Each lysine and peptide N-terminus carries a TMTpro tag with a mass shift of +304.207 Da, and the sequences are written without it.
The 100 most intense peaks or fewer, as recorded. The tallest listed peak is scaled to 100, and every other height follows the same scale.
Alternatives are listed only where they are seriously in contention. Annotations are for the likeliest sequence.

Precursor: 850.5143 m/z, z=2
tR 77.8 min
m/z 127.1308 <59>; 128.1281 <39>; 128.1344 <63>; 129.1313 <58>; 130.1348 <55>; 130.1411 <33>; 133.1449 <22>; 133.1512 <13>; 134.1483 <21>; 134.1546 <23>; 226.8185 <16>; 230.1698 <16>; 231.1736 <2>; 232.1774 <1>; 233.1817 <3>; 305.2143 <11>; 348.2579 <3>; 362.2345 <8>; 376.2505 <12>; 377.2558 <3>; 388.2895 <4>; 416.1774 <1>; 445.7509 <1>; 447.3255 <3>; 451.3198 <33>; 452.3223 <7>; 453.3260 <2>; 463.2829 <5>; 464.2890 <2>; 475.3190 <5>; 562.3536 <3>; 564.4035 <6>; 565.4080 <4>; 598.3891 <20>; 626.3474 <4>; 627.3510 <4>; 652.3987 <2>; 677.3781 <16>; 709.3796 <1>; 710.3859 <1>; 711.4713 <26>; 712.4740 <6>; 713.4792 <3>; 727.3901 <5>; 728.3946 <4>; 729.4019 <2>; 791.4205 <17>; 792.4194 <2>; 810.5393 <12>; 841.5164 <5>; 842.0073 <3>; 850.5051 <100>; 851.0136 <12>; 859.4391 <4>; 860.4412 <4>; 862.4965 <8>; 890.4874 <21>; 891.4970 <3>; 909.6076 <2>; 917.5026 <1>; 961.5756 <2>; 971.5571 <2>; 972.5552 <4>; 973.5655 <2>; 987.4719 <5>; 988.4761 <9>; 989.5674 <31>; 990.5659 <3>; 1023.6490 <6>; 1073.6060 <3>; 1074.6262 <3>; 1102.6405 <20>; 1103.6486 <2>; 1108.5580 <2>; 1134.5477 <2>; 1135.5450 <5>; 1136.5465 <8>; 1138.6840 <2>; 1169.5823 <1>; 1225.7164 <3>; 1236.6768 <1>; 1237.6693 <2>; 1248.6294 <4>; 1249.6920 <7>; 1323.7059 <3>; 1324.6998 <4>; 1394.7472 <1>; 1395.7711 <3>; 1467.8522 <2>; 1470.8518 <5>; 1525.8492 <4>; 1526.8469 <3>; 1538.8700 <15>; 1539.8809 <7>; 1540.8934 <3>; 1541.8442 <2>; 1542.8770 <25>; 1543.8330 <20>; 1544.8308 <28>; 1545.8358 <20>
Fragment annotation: y1 (451.32) | y2 (598.39) | y3 (711.47) | y4 (810.54) | y5 (909.61) | y6 (1023.65) | y7 (1138.68) | y8 (1225.72) | b1 (362.23) | b2 (475.32) | b3 (562.35) | b4 (677.38) | b5 (791.42) | b6 (890.49) | b8 (1102.64) | a2 (447.33) | a6 (862.50) | prec-H2O²⁺ (841.52) | prec-NH3²⁺ (842.01) | int. SDNV (416.18) | whole tag (305.21) | reporter ion (127.13) | reporter ion (128.13) | reporter ion (128.13) | reporter ion (129.13) | reporter ion (130.13) | reporter ion (130.14) | reporter ion (133.14) | reporter ion (133.15) | reporter ion (134.15) | reporter ion (134.15) | y1+i (452.32) | y1+2i (453.33) | y3+i (712.47) | y3+2i (713.48) | b5+i (792.42) | b6+i (891.50) | b8+i (1103.65)
Peptide candidates:
* GLSDNVVIFK 99%
Mods: only the fixed ones; Chemical formula: C66[13C]14H132N14[15N]4O21; Monoisotopic mass: 1699.0166 Da; Explained intensity: 58%; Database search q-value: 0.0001; Protein's organism: Bdellovibrio bacteriovorus; Neutral mass: 1699.014 Da; Residues whose order the peaks leave open: none
Likely co-fragmented peptide: ASYTMEFLK (2+, m/z 849.47): b2 (463.28) | y2 (564.40) | b3 (626.35) | b4 (727.39) | y5 (971.56) | b6 (987.47) | b7 (1134.55)

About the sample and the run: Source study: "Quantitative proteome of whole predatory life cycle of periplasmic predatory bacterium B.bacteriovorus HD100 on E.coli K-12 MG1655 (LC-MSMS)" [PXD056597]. Source species: Bdellovibrio bacteriovorus HD100. Conditions of this sample: strain: HD100 and K-12 MG1655; material: cell pellet; genotype: wild type; medium: Ca/HEPES buffer. Cleaved with trypsin. Instrument | Orbitrap Fusion Lumos.